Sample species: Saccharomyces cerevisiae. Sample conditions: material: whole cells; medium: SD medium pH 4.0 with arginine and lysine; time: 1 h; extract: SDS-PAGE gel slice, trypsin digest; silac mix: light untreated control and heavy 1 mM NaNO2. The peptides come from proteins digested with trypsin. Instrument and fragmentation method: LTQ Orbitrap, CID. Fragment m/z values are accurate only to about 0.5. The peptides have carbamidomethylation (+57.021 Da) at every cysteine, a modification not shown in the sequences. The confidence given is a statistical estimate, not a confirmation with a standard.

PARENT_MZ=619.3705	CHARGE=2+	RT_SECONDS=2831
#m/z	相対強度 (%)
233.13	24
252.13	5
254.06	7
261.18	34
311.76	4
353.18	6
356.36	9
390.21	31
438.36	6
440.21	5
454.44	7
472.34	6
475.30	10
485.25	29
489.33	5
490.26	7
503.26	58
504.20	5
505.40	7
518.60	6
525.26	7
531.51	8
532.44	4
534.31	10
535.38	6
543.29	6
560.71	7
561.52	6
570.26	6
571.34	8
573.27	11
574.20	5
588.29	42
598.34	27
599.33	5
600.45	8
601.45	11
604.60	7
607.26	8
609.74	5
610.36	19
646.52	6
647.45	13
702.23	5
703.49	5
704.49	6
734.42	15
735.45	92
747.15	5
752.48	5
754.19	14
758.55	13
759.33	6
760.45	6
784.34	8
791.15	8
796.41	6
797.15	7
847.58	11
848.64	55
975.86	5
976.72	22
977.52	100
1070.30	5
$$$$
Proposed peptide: FLEILPSSVTK(+4), high, 99%
Modifications: a SILAC label on K11 | Chemical formula: C58H92[2H]4N12O17 | Calculated monoisotopic mass: 1236.7267 Da | Error: -0.2 ppm | Intensity explained: 57% | Cleavages seen: 7 of 10 | Protein match: Sulfite reductase [NADPH] subunit beta (MET5, P47169) | Organism: Saccharomyces cerevisiae | Measured neutral mass: 1236.726 Da | Order taken from the database: F1-L2, S8-V9, T10-K11
Explained peaks:
- 233.13: a2
- 252.13: y2
- 261.18: b2
- 311.76: y6²⁺
- 390.21: b3
- 438.36: y4
- 475.30: a4
- 485.25: b4-H2O
- 489.33: y9²⁺
- 503.26: b4
- 504.20: b4 M+1
- 525.26: y5
- 598.34: b5-H2O
- 599.33: b5-H2O M+1
- 610.36: prec-H2O²⁺
- 735.45: y7
- 848.64: y8
- 977.52: y9